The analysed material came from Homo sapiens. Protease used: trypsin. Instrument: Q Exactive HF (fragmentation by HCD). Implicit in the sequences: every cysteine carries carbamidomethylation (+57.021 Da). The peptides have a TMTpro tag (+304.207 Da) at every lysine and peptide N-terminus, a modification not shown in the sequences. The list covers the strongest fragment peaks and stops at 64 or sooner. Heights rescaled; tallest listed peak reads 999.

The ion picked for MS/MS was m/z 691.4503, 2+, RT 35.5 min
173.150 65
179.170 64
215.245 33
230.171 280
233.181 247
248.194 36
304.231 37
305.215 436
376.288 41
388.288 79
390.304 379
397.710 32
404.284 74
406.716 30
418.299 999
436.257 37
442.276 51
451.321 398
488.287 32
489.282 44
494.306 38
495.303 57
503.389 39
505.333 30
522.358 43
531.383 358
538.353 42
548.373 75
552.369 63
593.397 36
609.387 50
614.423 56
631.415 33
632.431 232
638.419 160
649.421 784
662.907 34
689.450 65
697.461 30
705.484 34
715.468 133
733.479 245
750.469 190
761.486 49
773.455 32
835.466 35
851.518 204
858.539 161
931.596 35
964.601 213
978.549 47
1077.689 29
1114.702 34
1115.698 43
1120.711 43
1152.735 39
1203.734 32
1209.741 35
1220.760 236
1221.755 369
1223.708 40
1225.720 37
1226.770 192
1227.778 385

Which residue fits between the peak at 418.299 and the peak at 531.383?
Difference 113.084, in line with leucine or isoleucine (L/I) (residue mass 113.084).

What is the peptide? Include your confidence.
IITTPTK
Confidence in the match: very strong, 99%

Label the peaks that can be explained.
451.321 → y(1)
552.369 → y(2)
649.421 → y(3)
750.469 → y(4)
851.518 → y(5)
964.601 → y(6)
418.299 → b(1)
531.383 → b(2)
632.431 → b(3)
733.479 → b(4)
631.415 → y(3)-H2O
614.423 → b(3)-H2O
715.468 → b(4)-H2O
390.304 → a(1)
503.389 → a(2)
705.484 → a(4)
305.215 → intact tag

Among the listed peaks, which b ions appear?
b1, b2, b3 and b4.